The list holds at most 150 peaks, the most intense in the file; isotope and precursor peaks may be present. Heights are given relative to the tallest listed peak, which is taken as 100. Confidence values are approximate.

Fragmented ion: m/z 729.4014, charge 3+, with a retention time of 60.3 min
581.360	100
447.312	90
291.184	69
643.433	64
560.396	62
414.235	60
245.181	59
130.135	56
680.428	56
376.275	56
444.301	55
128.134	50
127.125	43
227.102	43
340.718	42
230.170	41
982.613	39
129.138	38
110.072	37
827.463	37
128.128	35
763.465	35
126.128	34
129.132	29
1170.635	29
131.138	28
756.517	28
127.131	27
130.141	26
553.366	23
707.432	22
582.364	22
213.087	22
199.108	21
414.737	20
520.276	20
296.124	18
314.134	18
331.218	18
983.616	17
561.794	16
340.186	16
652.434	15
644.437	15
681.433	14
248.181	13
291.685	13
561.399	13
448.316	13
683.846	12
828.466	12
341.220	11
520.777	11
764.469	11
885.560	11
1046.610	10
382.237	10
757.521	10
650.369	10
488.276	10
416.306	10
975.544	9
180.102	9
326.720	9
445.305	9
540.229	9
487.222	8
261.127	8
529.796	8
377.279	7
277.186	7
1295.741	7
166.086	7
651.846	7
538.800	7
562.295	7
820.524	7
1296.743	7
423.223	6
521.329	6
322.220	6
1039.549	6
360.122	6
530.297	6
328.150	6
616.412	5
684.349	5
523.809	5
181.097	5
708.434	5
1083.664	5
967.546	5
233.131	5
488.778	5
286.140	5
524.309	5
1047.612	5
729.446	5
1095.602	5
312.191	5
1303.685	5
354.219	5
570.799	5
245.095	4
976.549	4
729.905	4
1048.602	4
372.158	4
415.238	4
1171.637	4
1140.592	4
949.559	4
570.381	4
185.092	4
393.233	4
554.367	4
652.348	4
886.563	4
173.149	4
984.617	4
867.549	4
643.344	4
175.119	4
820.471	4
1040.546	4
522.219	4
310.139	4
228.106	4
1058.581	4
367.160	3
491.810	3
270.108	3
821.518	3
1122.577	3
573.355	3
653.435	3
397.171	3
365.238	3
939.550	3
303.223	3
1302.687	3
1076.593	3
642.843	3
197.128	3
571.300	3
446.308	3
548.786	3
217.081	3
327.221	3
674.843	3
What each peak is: 110.072 = imm H, 126.128 = reporter, 127.125 = reporter, 127.131 = reporter, 128.128 = reporter, 128.134 = reporter, 129.132 = reporter, 129.138 = reporter, 130.135 = reporter, 130.141 = reporter, 131.138 = reporter, 181.097 = TP-H2O internal, 185.092 = PD-CO internal, 199.108 = TP internal, 213.087 = PD internal, 217.081 = DT internal, 227.102 = PE internal, 228.106 = PE internal 13C, 230.170 = intact tag, 233.131 = IM[Oxidation]-CO internal, 245.095 = M[Oxidation]P internal, 261.127 = IM[Oxidation] internal, 291.184 = b3++, 291.685 = b3++ 13C, 296.124 = PDT-H2O internal, 303.223 = a1, 310.139 = TPE-H2O internal, 314.134 = PDT internal, 322.220 = y4-CH4SO++, 328.150 = TPE internal, 331.218 = b1, 340.186 = PEI internal, 340.718 = b4++, 341.220 = b4++ 13C, 354.219 = y4++, 360.122 = M[Oxidation]PD internal, 376.275 = y1, 377.279 = y1 13C, 414.235 = b5++, 414.737 = b5++ 13C, 415.238 = b5++ 13C2, 416.306 = a2, 444.301 = b2, 445.305 = b2 13C, 446.308 = b2 13C2, 447.312 = y2, 448.316 = y2 13C, 487.222 = PEIM[Oxidation] internal, 491.810 = y7-CH4SO++, 520.276 = b7++, 520.777 = b7++ 13C, 523.809 = y7++, 524.309 = y7++ 13C, 540.229 = PDTPE internal, 553.366 = a3, 554.367 = a3 13C, 560.396 = y3, 561.399 = y3 13C, 561.794 = b8-H2O++, 562.295 = b8-H2O++ 13C, 570.799 = b8++, 571.300 = b8++ 13C, 581.360 = b3, 582.364 = b3 13C, 643.433 = y4-CH4SO, 644.437 = y4-CH4SO 13C, 652.434 = a4, 653.435 = a4 13C, 674.843 = b10-H2O++, 680.428 = b4, 681.433 = b4 13C, 683.846 = b10++, 684.349 = b10++ 13C, 707.432 = y4, 708.434 = y4 13C, 756.517 = y5-CH4SO, 757.521 = y5-CH4SO 13C, 763.465 = b5-CH4SO, 764.469 = b5-CH4SO 13C, 827.463 = b5, 828.466 = b5 13C, 885.560 = y6-CH4SO, 886.563 = y6-CH4SO 13C, 949.559 = y6, 975.544 = b7-CH4SO, 976.549 = b7-CH4SO 13C, 982.613 = y7-CH4SO, 983.616 = y7-CH4SO 13C, 984.617 = y7-CH4SO 13C2, 1039.549 = b7, 1040.546 = b7 13C, 1046.610 = y7, 1047.612 = y7 13C, 1076.593 = b8-CH4SO, 1083.664 = y8-CH4SO, 1122.577 = b8-H2O, 1140.592 = b8, 1295.741 = y10-CH4SO, 1296.743 = y10-CH4SO 13C, 1302.687 = b10-CH4SO, 1303.685 = b10-CH4SO 13C
Candidates, best first:
* [TMT6plex]-TIHVM[Oxidation]PDTPEIM[Oxidation]LAK[TMT6plex], probability 0.99
Mods: a TMT 6/10/11-plex tag on the N-terminus, oxidation on M5, oxidation on M12 and a TMT 6/10/11-plex tag on K15; Molecular formula: C91[13C]8H166N20[15N]2O28S2; Theoretical neutral mass: 2185.1892 Da; Precursor mass error: -3.1 ppm; Source protein: Nebulin (NEB, F6U1P4); Protein positions: 3701-3715; Protein's organism: Equus caballus; Residues whose order the peaks leave open: P6-D7

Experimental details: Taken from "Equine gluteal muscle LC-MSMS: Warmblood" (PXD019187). The sample derives from Equus caballus. Experimental condition: strain: Warmblood; material: gluteus medius muscle; mixed groups: myofibrillar myopathy and control horses in one TMT10 set; extract: RIPA buffer protein extract, tryptic peptides. Proteins were digested with trypsin. The instrument was Q Exactive HF.